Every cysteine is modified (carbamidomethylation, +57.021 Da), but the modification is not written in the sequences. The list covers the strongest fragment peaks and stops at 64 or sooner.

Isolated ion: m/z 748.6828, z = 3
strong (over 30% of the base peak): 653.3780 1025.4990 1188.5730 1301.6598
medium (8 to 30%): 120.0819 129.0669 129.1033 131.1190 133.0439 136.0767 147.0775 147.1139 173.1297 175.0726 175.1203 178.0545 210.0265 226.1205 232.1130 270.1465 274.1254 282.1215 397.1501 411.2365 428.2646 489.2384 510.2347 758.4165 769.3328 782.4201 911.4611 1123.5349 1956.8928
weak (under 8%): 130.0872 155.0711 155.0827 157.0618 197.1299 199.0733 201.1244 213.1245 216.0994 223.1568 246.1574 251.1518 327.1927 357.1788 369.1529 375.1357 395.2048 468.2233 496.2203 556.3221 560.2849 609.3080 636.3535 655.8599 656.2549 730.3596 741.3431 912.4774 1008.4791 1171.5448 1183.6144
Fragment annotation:
m/z 133.0439: imm C(cam)
m/z 136.0767: imm Y
m/z 147.0775: a2
m/z 155.0827: internal GP
m/z 157.0618: b2-H2O
m/z 173.1297: internal SL-CO
m/z 175.0726: b2
m/z 175.1203: y1
m/z 197.1299: internal PV
m/z 201.1244: internal SL
m/z 223.1568: internal HI-CO
m/z 226.1205: internal PQ
m/z 251.1518: internal HI
m/z 270.1465: b3-H2O
m/z 274.1254: internal LC
m/z 282.1215: internal GSH
m/z 327.1927: y6++
m/z 375.1357: internal CVN(deam)
m/z 395.2048: internal GSHI
m/z 397.1501: internal N(deam)GSH
m/z 411.2365: y4-NH3
m/z 428.2646: y4
m/z 556.3221: y5
m/z 636.3535: y6-NH3
m/z 653.3780: y6
m/z 782.4201: y7
m/z 911.4611: y8
m/z 1008.4791: y9-NH3
m/z 1025.4990: y9
m/z 1171.5448: y10-NH3
m/z 1188.5730: y10
m/z 1301.6598: y11
m/z 1956.8928: y17
Putative IDs: {"SSLCVN(deam)GSHIYNEEPQGPVR": "90%"}
Molecular formula: C94H146N28O34S
Monoisotopic mass: 2243.0277 Da
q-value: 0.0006
Source protein: Rab11 family-interacting protein 5 (RAB11FIP5, Q9BXF6)
Protein positions: 334-353
Measured neutral mass: 2243.027 Da

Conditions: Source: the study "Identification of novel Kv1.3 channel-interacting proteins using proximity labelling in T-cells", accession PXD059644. The sample was sourced from Homo sapiens. Recorded for this sample: strain: Jurkat clone E6-1; material: cells; medium: RPMI-1640 with 10% FBS. Digestion: trypsin. The instrument was Q Exactive. The software merged each recognised isotope cluster into one peak at charge 1.